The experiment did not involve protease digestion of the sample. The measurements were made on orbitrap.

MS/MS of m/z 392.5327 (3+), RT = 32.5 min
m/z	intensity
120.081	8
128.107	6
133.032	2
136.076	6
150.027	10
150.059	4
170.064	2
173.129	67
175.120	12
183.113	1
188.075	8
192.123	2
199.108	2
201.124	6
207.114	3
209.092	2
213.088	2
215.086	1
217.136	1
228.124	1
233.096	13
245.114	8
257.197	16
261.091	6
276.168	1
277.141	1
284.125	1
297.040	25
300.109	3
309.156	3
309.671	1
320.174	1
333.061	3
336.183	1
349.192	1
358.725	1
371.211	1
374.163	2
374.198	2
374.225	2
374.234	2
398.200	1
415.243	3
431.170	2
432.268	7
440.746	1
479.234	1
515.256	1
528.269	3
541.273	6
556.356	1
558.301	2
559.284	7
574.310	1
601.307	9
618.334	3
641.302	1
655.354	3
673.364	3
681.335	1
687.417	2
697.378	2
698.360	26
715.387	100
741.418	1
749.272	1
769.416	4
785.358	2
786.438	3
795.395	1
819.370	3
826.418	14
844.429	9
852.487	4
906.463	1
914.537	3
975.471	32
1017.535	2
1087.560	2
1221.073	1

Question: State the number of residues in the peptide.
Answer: Its length is 10 residues.

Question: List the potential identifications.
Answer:
1. SIMEPGETRR (prob. 0.99)

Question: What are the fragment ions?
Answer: 173.129 a(2) | 175.120 y(1) | 183.113 b(2)-H2O | 201.124 b(2) | 233.096 int(ME-CO) | 261.091 int(ME) | 284.125 int(EPG) | 309.671 y(5)(2+) | 349.192 y(6)-H2O(2+) | 415.243 y(3)-NH3 | 432.268 y(3) | 479.234 y(8)-H2O(2+) | 541.273 int(PGETR) | 601.307 y(5)-NH3 | 618.334 y(5) | 697.378 y(6)-H2O | 698.360 y(6)-NH3 | 715.387 y(6) | 826.418 y(7)-H2O | 844.429 y(7) | 975.471 y(8)

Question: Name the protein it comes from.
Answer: Tripartite motif-containing protein 29 (TRIM29, Q14134), residues 141 to 150.

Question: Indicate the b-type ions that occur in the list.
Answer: b2.

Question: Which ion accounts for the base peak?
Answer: Peak m/z 715.387 -> y(6): the last 6 residues (PGETRR), charge 1+.